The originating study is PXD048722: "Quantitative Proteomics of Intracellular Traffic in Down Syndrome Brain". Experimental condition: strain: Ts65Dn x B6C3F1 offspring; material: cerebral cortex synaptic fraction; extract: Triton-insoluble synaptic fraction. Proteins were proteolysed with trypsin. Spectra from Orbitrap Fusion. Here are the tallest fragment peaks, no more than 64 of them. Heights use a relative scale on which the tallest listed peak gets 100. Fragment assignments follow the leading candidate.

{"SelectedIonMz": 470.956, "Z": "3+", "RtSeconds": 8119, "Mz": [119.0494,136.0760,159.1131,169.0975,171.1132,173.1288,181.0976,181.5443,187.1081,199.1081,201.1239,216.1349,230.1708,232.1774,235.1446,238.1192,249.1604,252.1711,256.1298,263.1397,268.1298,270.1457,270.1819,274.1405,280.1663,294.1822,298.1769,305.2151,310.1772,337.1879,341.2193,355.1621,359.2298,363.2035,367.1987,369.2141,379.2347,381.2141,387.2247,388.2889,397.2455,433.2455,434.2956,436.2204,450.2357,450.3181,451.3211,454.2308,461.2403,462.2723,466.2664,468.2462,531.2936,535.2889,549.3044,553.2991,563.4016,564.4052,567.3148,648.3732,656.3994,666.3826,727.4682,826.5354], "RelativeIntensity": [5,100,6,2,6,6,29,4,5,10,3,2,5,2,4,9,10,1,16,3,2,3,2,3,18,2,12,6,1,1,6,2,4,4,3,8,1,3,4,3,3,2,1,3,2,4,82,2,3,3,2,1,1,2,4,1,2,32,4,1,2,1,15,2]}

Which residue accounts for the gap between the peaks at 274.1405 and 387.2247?
They sit 113.0842 apart, and that matches leucine or isoleucine (L/I) (residue mass 113.0841).

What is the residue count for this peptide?
Its length is 10 residues.

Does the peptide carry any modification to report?
Affirmative: a TMTpro tag on K10.

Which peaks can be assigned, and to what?
mz,ion
451.32,y1+
564.41,y2+
727.47,y3+
826.54,y4+
656.40,y9++
187.11,b2+
274.14,b3+
387.22,b4+
434.30,y1-NH3+
169.10,b2-H2O+
256.13,b3-H2O+
369.21,b4-H2O+
466.27,b5-H2O+
567.31,b6-H2O+
666.38,b7-H2O+
159.11,a2+
359.23,a4+
171.11,int PT-CO
173.13,int SL-CO
181.10,int PT-H2O
199.11,int PT
201.12,int SL
235.14,int VY-CO
263.14,int VY
280.17,int SLP-H2O
298.18,int SLP
461.24,int PTVY
136.08,imm Y
305.22,intact tag

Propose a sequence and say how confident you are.
VSSLPTVYLK[+304.2071]
Posterior probability: 99%
Other candidates: none found

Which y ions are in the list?
y1, y2, y3, y4 and y9.

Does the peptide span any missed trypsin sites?
Zero.